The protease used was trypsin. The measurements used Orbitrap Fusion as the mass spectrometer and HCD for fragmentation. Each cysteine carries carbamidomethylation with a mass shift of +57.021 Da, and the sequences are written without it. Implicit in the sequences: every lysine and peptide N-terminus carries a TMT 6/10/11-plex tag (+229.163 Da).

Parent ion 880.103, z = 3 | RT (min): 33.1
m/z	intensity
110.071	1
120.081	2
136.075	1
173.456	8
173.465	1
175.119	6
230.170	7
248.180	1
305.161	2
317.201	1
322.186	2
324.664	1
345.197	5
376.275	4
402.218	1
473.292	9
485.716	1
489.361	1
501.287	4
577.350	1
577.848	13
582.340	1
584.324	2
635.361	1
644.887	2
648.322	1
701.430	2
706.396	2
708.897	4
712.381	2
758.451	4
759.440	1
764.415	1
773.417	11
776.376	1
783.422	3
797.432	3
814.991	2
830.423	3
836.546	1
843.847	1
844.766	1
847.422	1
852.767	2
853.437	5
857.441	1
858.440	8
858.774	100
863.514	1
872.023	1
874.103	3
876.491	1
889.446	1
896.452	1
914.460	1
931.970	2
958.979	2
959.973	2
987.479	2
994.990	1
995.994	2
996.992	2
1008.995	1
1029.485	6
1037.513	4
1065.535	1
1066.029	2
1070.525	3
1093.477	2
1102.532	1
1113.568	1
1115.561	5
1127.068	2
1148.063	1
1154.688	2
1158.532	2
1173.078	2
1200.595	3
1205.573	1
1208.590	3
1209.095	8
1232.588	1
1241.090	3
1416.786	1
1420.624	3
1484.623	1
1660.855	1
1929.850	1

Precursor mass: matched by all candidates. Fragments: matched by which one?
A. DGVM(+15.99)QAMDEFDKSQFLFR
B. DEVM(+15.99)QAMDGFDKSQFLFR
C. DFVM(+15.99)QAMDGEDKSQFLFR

A
Totals of matched b and y ions: 23 for A, 14 for B and 11 for C.

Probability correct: 99%
Fragment matches:
- 858.77: parent-CH4SO+++
- 577.85: y7++
- 773.42: y10++
- 473.29: a3+
- 230.17: cleaved tag
- 1029.49: b8-CH4SO+
- 175.12: y1+
- 345.20: b1+
- 501.29: b3+
- 708.90: y9++
- 1420.62: b11-CH4SO+
- 874.10: parent-H2O+++
- 783.42: b6-CH4SO+
- 797.43: y6+
- 987.48: y14-NH3++
- 931.97: y13++
- 1154.69: y7+
- 1093.48: b8+
- 1158.53: b9-CH4SO+
- 120.08: Imm-F
- 584.32: b4-CH4SO+
- 305.16: y2-NH3+
- 712.38: b5-CH4SO+
- 322.19: y2+
- 995.99: y14++
- 402.22: b2+
- 764.42: y10-H2O++
- 914.46: b7-CH4SO+
- 317.20: a1+
- 1484.62: b11+
- 847.42: b6+
- 648.32: b4+
- 582.34: y4+
- 635.36: y8++
- 1416.79: y9+
- 1660.86: y11+
- 776.38: b5+
- 896.45: y12++
- 1102.53: b15++